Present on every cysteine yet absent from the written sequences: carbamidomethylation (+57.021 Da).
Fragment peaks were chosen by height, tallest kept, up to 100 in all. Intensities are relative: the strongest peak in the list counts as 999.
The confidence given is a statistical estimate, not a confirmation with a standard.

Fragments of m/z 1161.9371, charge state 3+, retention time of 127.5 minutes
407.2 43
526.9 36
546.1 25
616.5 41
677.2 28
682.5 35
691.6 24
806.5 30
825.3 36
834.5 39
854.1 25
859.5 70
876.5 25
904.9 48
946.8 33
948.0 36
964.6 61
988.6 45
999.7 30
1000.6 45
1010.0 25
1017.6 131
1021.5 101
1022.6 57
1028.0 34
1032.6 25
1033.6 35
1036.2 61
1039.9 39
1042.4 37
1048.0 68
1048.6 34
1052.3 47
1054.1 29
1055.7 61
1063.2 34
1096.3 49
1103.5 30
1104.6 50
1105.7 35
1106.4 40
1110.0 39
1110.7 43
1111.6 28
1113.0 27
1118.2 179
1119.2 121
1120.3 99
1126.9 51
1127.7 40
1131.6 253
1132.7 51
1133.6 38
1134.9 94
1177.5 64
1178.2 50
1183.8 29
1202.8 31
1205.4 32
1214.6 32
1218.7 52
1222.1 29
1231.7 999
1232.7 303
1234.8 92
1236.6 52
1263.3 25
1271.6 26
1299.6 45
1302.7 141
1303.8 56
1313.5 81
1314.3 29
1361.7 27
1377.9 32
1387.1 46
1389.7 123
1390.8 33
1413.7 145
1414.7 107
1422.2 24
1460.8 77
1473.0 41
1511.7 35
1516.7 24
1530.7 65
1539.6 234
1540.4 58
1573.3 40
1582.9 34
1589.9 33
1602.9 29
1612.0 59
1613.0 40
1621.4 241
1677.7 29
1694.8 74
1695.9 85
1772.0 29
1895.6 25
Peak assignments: 407.2: y3 +YPK; 691.6: y6 +GNL; 806.5: y7 +D; 1021.5: y9 +SQ; 1231.7: y11 +PI; 1302.7: y12 +A; 1389.7: y13 +S; 1460.8: y14 +A; 1589.9: y15 +E; 1036.2: y20(2+); 1313.5: y26(2+); 859.5: b8; 1017.6: b10 +SA; 1131.6: b11 +N; 1413.7: b14 +PAN; 1694.8: b17 +PAI; 1539.6: b31(2+); 1772.0: y17-H2O; 999.7: b10-H2O; 1118.2: b23-H2O(2+); 1022.6: y9 iso1; 1132.7: b11 iso1; 1232.7: y11 iso1; 1303.8: y12 iso1; 1390.8: y13 iso1; 1414.7: b14 iso1; 1695.9: b17 iso1
ID: VLQAQTAFSANPANPAILSEASAPISQDGNLYPK
Probability correct: 99%
Modified residues: none; Calculated mass: 3482.7682 Da; Precursor error: +6.1 ppm; Explained intensity: 52%; Bond coverage: 14 of 33; Neutral mass: 3482.789 Da; Residues the ladder does not order: V1-F8, S9-A10, P12-N14, P15-I17, L18-S19, P24-I25, S26-Q27, G29-L31, Y32-K34

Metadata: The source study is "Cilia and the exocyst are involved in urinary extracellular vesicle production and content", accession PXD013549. Source organism: Canis lupus familiaris. Sample conditions: strain: MDCK; material: extracellular vesicles from conditioned medium; medium: MEM with 5% exosome-depleted FBS; extract: ultracentrifugation pellet, tryptic digest. Digest: trypsin. Instrument: LTQ Orbitrap Elite. MS2 resolution: low (0.5 m/z tolerance).